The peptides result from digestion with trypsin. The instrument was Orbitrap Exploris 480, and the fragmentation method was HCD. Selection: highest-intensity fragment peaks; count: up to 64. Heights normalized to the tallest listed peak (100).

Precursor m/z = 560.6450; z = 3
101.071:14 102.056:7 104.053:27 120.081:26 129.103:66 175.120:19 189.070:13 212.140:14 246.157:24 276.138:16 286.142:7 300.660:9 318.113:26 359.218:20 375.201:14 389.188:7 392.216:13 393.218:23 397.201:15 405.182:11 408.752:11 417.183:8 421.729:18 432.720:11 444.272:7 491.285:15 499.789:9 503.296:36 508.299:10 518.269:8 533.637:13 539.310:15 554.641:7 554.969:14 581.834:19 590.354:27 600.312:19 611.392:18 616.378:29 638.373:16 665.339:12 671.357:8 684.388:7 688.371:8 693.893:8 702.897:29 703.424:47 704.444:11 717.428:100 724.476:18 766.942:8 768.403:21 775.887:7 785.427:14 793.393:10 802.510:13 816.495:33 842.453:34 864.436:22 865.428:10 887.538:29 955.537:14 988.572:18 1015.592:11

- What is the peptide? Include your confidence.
  M(+15.99)KELFQAVTIKEAR
Confidence: 99%

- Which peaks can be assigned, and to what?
  101.071 (imm. Q), 102.056 (imm. E), 104.053 (imm. M), 120.081 (imm. F), 175.120 (y1), 212.140 (b2-CH4SO), 246.157 (y2), 276.138 (b2), 359.218 (y6 2+), 375.201 (y3), 397.201 (b6 2+), 405.182 (b3), 408.752 (y7 2+), 432.720 (b7 2+), 444.272 (y8 2+), 499.789 (y9-NH3 2+), 503.296 (y4), 508.299 (y9 2+), 518.269 (b4), 539.310 (precursor-CH4SO 3+), 554.641 (precursor-H2O 3+), 554.969 (precursor-NH3 3+), 581.834 (y10 2+), 616.378 (y5), 638.373 (y11 2+), 665.339 (b5), 693.893 (y12-H2O 2+), 702.897 (y12 2+), 717.428 (y6), 766.942 (y13 2+), 793.393 (b6), 816.495 (y7), 864.436 (b7), 887.538 (y8), 1015.592 (y9)
Looks chimeric with: MGEVIVVTSGK (2+, m/z 560.31): 189.070 (b2), 318.113 (b3), 392.216 (y4), 417.183 (b4), 491.285 (y5), 590.354 (y6), 802.510 (y8), 988.572 (y10)